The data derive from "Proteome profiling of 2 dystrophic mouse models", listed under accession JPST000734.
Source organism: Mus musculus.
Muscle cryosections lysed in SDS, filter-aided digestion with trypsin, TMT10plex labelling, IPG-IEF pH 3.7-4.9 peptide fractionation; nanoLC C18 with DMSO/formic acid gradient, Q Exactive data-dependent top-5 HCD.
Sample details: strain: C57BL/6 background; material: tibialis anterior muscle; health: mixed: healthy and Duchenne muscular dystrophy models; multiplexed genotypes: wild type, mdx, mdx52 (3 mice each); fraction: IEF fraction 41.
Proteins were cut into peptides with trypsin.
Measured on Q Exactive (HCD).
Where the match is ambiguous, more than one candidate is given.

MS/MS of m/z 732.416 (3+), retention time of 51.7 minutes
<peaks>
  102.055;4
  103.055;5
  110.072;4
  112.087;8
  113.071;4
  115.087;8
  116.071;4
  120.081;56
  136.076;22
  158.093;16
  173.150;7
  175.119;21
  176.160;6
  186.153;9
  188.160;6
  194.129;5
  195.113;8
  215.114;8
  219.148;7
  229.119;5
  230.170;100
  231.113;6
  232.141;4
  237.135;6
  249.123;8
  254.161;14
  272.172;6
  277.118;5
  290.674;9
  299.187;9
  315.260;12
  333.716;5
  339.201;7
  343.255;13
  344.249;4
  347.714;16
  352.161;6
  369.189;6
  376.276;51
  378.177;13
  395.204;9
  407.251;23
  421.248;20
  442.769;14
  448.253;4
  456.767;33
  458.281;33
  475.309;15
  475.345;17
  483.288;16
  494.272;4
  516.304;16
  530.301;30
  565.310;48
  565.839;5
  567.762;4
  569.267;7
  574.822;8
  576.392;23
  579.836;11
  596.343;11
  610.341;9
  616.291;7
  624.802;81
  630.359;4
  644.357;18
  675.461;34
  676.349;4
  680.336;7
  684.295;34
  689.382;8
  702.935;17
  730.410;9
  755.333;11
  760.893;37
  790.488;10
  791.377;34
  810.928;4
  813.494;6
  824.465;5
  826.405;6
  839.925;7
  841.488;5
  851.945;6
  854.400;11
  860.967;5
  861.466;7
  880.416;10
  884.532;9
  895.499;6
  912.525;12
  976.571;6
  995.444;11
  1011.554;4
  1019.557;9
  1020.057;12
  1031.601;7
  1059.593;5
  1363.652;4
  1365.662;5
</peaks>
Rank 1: [TMT6plex]-LDW[Dioxidation]DK[TMT6plex]AWDVTVK[TMT6plex]
Confidence: good, 90%
Also possible: none in contention
Modifications: a TMT 6/10/11-plex tag on the N-terminus, dioxidation on W3, a TMT 6/10/11-plex tag on K5 and a TMT 6/10/11-plex tag on K12
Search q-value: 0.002
Protein match: Glycogen phosphorylase, muscle form (Pygm, Q9WUB3)
Position in protein: 360-371
Precursor neutral mass: 2194.226 Da
Residues whose order the peaks leave open: none
Peak annotations: 376.276 y1, 475.345 y2, 576.392 y3, 675.461 y4, 790.488 y5, 976.571 y6, 702.935 y8(2+), 343.255 b1, 458.281 b2, 676.349 b3, 791.377 b4, 574.822 b5(2+), 610.341 b6(2+), 760.893 b8(2+), 851.945 b10-H2O(2+), 315.260 a1, 730.410 internal DK[TMT6plex]AW, 230.170 tag ion